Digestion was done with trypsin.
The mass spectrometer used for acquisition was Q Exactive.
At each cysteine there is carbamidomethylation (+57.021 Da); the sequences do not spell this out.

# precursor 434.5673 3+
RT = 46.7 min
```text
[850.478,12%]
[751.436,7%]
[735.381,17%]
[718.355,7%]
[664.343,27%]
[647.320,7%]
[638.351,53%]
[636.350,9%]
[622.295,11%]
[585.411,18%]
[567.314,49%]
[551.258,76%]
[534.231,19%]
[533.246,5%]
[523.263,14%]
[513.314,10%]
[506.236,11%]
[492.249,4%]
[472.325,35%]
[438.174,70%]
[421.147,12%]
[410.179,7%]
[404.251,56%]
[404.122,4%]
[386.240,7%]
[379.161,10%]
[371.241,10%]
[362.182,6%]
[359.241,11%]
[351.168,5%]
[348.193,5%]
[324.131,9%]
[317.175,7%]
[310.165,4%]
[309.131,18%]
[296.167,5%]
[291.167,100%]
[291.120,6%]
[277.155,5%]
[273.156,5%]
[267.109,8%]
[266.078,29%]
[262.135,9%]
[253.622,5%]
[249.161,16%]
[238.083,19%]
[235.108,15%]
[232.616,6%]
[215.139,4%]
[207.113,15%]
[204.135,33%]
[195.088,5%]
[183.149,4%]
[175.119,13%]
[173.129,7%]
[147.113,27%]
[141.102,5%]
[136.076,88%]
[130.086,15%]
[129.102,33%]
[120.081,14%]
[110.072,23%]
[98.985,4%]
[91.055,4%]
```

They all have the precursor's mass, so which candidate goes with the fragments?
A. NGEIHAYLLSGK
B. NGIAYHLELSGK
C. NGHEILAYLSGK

Option C. Matched fragment ions of the b and y series: 7 for A, 4 for B and 12 for C.

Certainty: 99%
Labelled peaks:
* 147.113 = y1
* 204.135 = y2
* 291.167 = y3
* 404.251 = y4
* 567.314 = y5
* 638.351 = y6
* 751.436 = y7
* 309.131 = b3
* 438.174 = b4
* 551.258 = b5
* 664.343 = b6
* 735.381 = b7
* 129.102 = y1-H2O
* 130.086 = y1-NH3
* 273.156 = y3-H2O
* 386.240 = y4-H2O
* 291.120 = b3-H2O
* 421.147 = b4-NH3
* 533.246 = b5-H2O
* 534.231 = b5-NH3
* 647.320 = b6-NH3
* 718.355 = b7-NH3
* 410.179 = a4
* 523.263 = a5
* 636.350 = a6
* 195.088 = int GH
* 207.113 = int AY-CO
* 235.108 = int AY
* 249.161 = int YL-CO
* 267.109 = int HE
* 277.155 = int YL
* 324.131 = int GHE
* 348.193 = int LAY
* 110.072 = H immonium
* 136.076 = Y immonium